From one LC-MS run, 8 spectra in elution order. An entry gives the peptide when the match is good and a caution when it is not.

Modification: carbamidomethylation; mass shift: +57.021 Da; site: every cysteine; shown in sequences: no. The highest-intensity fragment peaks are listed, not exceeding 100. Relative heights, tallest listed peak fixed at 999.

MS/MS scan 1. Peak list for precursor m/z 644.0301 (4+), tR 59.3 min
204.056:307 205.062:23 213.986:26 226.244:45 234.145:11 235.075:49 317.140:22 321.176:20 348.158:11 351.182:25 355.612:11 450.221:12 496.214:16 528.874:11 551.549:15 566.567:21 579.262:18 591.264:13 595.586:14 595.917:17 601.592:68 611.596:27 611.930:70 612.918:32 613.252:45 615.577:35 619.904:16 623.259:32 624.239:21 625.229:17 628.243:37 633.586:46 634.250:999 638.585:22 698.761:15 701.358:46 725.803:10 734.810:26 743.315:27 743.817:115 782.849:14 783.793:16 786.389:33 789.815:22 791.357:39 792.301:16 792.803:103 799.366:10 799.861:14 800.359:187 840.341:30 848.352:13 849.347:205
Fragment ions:
mz,ion
351.18,y6(2+)
625.23,b5
698.76,b11(2+)
701.36,y6
789.82,b13-H2O(2+)
Potential peptides:
1. TKNS[+79.9663]NHDENEFISFEPNQNTK (confidence 25%)
2. T[+79.9663]KNSNHDENEFISFEPNQNTK (confidence 20%)
3. TKNSNHDENEFIS[+79.9663]FEPNQNTK (confidence 15%)
Positional isomers that this scan does not fully resolve.

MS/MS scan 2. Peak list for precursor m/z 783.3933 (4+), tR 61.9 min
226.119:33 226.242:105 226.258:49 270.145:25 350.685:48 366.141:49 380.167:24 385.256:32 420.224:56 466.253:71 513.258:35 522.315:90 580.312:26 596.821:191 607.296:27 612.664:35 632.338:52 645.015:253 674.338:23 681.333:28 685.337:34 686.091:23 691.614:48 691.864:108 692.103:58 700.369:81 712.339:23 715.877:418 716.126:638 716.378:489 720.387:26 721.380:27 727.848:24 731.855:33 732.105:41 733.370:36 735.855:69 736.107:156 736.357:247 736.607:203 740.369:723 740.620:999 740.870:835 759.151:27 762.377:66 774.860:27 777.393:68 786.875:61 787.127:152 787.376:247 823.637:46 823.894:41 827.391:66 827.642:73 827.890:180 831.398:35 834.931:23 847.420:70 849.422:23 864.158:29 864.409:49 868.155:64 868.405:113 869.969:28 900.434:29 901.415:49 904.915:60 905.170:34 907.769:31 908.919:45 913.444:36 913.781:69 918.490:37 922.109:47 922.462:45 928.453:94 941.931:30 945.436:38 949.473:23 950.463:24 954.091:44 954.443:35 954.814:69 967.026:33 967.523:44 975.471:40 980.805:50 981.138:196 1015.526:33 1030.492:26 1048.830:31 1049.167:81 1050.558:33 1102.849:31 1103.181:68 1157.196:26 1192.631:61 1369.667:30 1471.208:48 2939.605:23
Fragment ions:
mz,ion
270.15,b3
350.69,y6(2+)
466.25,y4
580.31,y16(3+)
596.82,y11(2+)
612.66,y17(3+)
632.34,y12(2+)
645.02,y18(3+)
700.37,y6
740.37,y28(4+)
740.62,y28(4+) 13C
740.87,y28(4+) 13C2
869.97,y16(2+)
918.49,y17(2+)
922.11,y26(3+)
967.03,y18(2+)
967.52,y18(2+) 13C
1192.63,y11
1471.21,y28-NH3(2+)
Potential peptides:
1. TAPPPQPSSAPS[+79.9663]PPPQIHAPPGQLPHPHGR (confidence 50%)
2. TAPPPQPSS[+79.9663]APSPPPQIHAPPGQLPHPHGR (confidence 20%)
3. TAPPPQPS[+79.9663]SAPSPPPQIHAPPGQLPHPHGR (confidence 15%)
Positional isomers that this scan does not fully resolve.
Protein: Metacaspase-1 (AMC1, Q7XJE6); Residues: 50-79; Protein's organism: Arabidopsis thaliana

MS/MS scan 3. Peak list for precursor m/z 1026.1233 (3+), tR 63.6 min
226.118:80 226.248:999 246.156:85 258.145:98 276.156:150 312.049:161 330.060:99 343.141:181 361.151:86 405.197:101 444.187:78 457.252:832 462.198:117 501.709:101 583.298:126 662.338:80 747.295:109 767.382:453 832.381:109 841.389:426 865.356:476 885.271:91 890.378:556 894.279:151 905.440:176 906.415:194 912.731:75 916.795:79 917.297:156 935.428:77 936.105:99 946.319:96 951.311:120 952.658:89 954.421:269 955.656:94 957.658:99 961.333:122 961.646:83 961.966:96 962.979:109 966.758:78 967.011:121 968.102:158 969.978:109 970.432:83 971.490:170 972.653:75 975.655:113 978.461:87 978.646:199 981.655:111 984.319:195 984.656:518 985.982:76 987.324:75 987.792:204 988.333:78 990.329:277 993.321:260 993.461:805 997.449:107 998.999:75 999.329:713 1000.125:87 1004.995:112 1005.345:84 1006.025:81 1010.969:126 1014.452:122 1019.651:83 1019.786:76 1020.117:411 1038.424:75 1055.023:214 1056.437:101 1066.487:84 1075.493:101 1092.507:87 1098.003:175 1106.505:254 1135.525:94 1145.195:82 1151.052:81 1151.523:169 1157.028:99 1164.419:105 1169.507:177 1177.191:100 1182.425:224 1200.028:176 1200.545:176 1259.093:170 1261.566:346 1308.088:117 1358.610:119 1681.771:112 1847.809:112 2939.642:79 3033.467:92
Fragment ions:
mz,ion
226.12,internal PQ
246.16,y2
343.14,b3-H2O
361.15,b3
444.19,b4-H2O
457.25,y4
462.20,b4
501.71,y9(2+)
583.30,y6-H3PO4
747.30,b7-H2O
767.38,y8-H3PO4
841.39,y17-H3PO4(2+)
865.36,y8
890.38,y17(2+)
905.44,y18-H3PO4(2+)
954.42,y18(2+)
961.97,y19-H3PO4(2+)
968.10,y26(3+)
993.46,parent-H3PO4(3+)
1010.97,y19(2+)
1020.12,parent-H2O(3+)
1038.42,b9-H2O
1056.44,b9
1066.49,y20-NH3(2+)
1098.00,b20-NH3(2+)
1106.51,b20(2+)
1135.53,y12-H3PO4
1151.05,y22-H3PO4(2+)
1169.51,b10
1200.03,y22(2+)
1259.09,y24-H3PO4(2+)
1261.57,b24-H3PO4(2+)
1308.09,y24(2+)
1358.61,y25(2+)
1681.77,y17-H3PO4
Potential peptides:
1. SSWTSESYQLKPQSSFSGSHPSGS[+79.9663]PNAR (confidence 90%)
PTMs: phosphorylation on S24; Molecular formula: C128H191N38O49P; Monoisotopic mass: 3075.3360 Da; Bonds covered: 11 of 27

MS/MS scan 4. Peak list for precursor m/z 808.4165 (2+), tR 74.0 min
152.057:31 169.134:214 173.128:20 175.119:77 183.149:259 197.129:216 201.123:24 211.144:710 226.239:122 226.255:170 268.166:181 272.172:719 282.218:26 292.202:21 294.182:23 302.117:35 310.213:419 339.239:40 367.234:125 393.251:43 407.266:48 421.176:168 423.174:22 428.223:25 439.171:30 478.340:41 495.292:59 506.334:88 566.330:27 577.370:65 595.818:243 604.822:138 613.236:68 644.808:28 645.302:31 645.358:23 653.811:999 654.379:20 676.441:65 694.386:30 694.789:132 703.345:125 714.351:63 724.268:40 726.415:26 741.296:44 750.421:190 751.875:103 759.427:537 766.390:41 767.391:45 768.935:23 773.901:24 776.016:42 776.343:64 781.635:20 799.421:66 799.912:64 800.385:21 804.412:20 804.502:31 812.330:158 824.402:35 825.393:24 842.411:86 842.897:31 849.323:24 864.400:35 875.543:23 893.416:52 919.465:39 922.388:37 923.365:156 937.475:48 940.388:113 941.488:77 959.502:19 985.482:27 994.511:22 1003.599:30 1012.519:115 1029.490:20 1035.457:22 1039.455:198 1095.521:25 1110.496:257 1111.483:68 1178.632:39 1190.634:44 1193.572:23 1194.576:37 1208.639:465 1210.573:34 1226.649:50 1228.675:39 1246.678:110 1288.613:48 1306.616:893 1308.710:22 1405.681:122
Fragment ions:
mz,ion
169.13,internal PV-CO
175.12,y1
183.15,a2
197.13,internal PV
211.14,b2
268.17,internal PVA
272.17,y2
282.22,a3
292.20,b3-H2O
294.18,internal PVP
310.21,b3
367.23,internal VPVA
393.25,internal PVPV
407.27,b4
428.22,y4-H3PO4
439.17,y3
478.34,a5
495.29,internal PVAVQ
506.33,b5
566.33,internal PVAVQA
577.37,b6
604.82,y12-H3PO4(2+)
613.24,y5
644.81,y12-H2O(2+)
645.30,y12-NH3(2+)
653.81,y12(2+)
676.44,b7
703.35,y13(2+)
714.35,y7-H3PO4
724.27,y6-NH3
741.30,y6
751.88,y14(2+)
759.43,parent-H3PO4(2+)
804.50,b8
812.33,y7
842.41,y8-H3PO4
875.54,b9
922.39,y8-H2O
923.37,y8-NH3
940.39,y8
941.49,y9-H3PO4
1003.60,b10
1012.52,y10-H3PO4
1039.46,y9
1110.50,y10
1208.64,y12-H3PO4
1246.68,b13-H3PO4
1288.61,y12-H2O
1306.62,y12
1405.68,y13
Potential peptides:
1. LPVPVAVQAQSSS[+79.9663]PR (confidence 98%)
PTMs: phosphorylation on S13; Molecular formula: C67H115N20O24P; Monoisotopic mass: 1614.8131 Da; Bonds covered: 13 of 14

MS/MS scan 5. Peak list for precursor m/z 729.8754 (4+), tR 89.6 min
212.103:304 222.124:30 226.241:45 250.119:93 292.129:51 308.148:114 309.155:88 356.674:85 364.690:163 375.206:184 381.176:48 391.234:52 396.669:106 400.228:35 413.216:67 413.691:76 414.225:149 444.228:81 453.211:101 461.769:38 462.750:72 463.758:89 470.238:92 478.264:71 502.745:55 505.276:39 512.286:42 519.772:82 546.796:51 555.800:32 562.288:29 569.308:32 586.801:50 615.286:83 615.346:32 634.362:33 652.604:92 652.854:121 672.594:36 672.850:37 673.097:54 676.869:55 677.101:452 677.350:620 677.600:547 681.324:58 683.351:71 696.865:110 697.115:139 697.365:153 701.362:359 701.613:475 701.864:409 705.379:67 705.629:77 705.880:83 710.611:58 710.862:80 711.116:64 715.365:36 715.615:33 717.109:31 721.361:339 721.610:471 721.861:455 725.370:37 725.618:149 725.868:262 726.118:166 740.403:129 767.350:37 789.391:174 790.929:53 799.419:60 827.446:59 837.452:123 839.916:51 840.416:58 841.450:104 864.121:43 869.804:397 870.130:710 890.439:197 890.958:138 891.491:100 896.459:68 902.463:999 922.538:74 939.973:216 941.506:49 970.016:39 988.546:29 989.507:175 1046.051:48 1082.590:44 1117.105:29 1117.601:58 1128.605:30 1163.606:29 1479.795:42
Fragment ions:
mz,ion
212.10,b2
292.13,b3-NH3
309.16,b3
375.21,y3
381.18,internal PPDA
444.23,y4-H3PO4
470.24,b9(2+)
519.77,b10(2+)
562.29,y9(2+)
569.31,b11(2+)
615.29,internal PPDAPH
634.36,y11-H3PO4(2+)
677.10,y24(4+)
677.35,y24(4+) 13C
677.60,y24(4+) 13C2
683.35,y11(2+)
701.36,y25(4+)
701.61,y25(4+) 13C
701.86,y25(4+) 13C2
705.38,parent-H3PO4(4+)
705.63,parent-H3PO4(4+) 13C
705.88,parent-H3PO4(4+) 13C2
725.37,parent-H2O(4+)
725.62,parent-NH3(4+)
725.87,parent-NH3(4+) 13C
726.12,parent-NH3(4+) 13C2
740.40,y13-H3PO4(2+)
767.35,y6
789.39,y13(2+)
790.93,y14-H3PO4(2+)
799.42,y21(3+)
839.92,y14(2+)
840.42,y14(2+) 13C
841.45,y15-H3PO4(2+)
890.44,y15(2+)
902.46,y24(3+)
939.97,y16(2+)
989.51,y17(2+)
1046.05,y18(2+)
1479.80,y13-H3PO4
Potential peptides:
1. NPPPDAPHLVVTTPDIESLRPKS[+79.9663]PMK (confidence 98%)
PTMs: phosphorylation on S23; Molecular formula: C126H207N34O41PS; Monoisotopic mass: 2915.4616 Da; Bonds covered: 14 of 25

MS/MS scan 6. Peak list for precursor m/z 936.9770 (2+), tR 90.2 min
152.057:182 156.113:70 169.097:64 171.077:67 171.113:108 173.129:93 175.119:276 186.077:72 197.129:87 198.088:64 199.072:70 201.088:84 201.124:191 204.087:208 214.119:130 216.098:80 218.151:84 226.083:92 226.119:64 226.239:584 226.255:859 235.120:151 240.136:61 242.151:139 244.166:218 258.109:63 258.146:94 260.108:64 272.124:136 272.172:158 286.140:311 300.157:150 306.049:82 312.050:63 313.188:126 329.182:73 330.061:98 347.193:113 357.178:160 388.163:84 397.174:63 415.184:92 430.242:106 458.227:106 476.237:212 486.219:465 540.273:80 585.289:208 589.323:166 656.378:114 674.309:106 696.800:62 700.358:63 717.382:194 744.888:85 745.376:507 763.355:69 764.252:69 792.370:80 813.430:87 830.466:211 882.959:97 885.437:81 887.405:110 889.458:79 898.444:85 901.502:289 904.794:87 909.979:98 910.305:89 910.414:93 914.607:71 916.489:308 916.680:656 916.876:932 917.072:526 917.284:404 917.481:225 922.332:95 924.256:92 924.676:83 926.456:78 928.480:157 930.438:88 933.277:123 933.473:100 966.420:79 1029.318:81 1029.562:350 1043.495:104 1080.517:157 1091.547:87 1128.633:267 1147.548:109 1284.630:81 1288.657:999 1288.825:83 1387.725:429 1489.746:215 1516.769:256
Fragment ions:
mz,ion
201.12,y2-NH3
218.15,y2
258.15,a3
286.14,b3
300.16,internal VAE
313.19,internal QAL
329.18,y3-H2O
347.19,y3
357.18,b4
388.16,internal CVQ
415.18,internal DVAE
458.23,y4-H2O
476.24,y4
486.22,b5
585.29,b6
589.32,y5
700.36,y6-NH3
717.38,y6
813.43,y7-NH3
830.47,y7
901.50,y8
1029.56,y9
1043.50,b10
1128.63,y10
1284.63,b12
1288.66,y11
1387.73,y12
1516.77,y13
Potential peptides:
1. ADVAEVCVQALQLEEAK (confidence 99%)
PTMs: only the fixed ones; Molecular formula: C79H133N21O29S; Monoisotopic mass: 1871.9299 Da; Bonds covered: 13 of 16

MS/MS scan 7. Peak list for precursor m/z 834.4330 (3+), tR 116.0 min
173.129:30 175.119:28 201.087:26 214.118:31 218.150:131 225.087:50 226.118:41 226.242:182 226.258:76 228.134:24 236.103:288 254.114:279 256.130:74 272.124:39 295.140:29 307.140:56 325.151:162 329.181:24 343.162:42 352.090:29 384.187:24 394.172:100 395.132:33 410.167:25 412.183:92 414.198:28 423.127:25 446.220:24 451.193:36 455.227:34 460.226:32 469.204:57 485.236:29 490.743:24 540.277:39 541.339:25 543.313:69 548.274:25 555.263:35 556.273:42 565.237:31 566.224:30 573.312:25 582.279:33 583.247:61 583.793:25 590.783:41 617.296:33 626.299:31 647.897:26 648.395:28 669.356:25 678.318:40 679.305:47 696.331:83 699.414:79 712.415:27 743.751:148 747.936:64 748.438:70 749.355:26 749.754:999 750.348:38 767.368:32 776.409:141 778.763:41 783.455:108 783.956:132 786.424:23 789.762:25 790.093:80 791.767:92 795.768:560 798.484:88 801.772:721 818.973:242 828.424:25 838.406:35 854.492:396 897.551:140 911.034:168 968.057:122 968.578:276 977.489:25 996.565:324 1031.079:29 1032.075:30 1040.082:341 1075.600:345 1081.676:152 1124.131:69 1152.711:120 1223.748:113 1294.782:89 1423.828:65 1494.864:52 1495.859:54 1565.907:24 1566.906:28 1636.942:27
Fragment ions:
mz,ion
201.09,internal AE
214.12,internal AAA
218.15,y2
228.13,internal NL
254.11,b3-H3PO4
256.13,internal PAS
272.12,internal AAE
325.15,b4-H3PO4
329.18,y3-H2O
343.16,internal AAAE
352.09,b3
395.13,a4
412.18,b5-H3PO4
423.13,b4
469.20,b6-H3PO4
540.28,internal PASGNL
541.34,y10(2+)
543.31,y5
583.25,b7-H3PO4
647.90,y13(2+)
648.40,y13(2+) 13C
696.33,b8-H3PO4
699.41,y6
712.42,y14(2+)
747.94,y15(2+)
748.44,y15(2+) 13C
749.75,y24(3+)
767.37,b9-H3PO4
783.46,y16(2+)
783.96,y16(2+) 13C
798.48,y7
801.77,parent-H3PO4(3+)
818.97,y17(2+)
828.42,parent-H2O(3+)
838.41,b10-H3PO4
854.49,y18(2+)
897.55,y8
911.03,y19(2+)
968.06,y20(2+)
996.57,y21(2+)
1031.08,y22-H2O(2+)
1040.08,y22(2+)
1075.60,y23(2+)
1081.68,y10
1124.13,y24(2+)
1152.71,y11
1223.75,y12
1294.78,y13
1423.83,y14
1494.86,y15
1495.86,y15 13C
1565.91,y16
1566.91,y16 13C
1636.94,y17
Potential peptides:
1. SS[+79.9663]PASGNLAAAAEAAALAVVRPVEAK (confidence 60%)
2. S[+79.9663]SPASGNLAAAAEAAALAVVRPVEAK (confidence 40%)
Positional isomers that this scan does not fully resolve.

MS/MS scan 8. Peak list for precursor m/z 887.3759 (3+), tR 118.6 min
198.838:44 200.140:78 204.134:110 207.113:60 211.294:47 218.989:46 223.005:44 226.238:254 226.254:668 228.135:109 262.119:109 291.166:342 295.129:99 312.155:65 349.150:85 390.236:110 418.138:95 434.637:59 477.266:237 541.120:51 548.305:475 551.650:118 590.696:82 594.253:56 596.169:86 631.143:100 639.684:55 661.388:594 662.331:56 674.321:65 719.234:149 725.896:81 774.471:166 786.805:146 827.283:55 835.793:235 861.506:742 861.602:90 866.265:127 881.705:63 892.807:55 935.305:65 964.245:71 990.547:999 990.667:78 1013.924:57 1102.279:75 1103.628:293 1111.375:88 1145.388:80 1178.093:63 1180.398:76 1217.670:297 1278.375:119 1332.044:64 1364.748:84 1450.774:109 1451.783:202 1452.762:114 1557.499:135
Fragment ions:
mz,ion
200.14,internal NI-CO
204.13,y2
228.14,internal NI
262.12,internal FN
291.17,y3
349.15,internal SFN
390.24,y4
418.14,b4-H3PO4
477.27,y5
548.31,y6
631.14,b5
661.39,y7
719.23,b7-H3PO4
774.47,y8
861.51,y9
866.27,b8-H3PO4
881.71,parent-NH3(3+)
964.25,b8
990.55,y10
1103.63,y11
1111.38,b11-H3PO4
1217.67,y12
1278.38,b12-H2O
1364.75,y13
1451.78,y14
1557.50,b14
Potential peptides:
1. S[+79.9663]NSM[+15.9949]DGEM[+15.9949]SSASFNIESILASVSGK (confidence 65%)
2. SNS[+79.9663]M[+15.9949]DGEM[+15.9949]SSASFNIESILASVSGK (confidence 30%)
Positional isomers that this scan does not fully resolve.

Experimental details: Derived from Arabidopsis thaliana. Recorded for this sample: strain: Col-0; genotype: wild type; material: shoot; treatment: abscisic acid (ABA); dose: 50 µM; time: 90 min; extract: phosphopeptide enrichment (HAMMOC). Digestion of the proteins employed trypsin. Data were collected with HCD fragmentation on Q Exactive.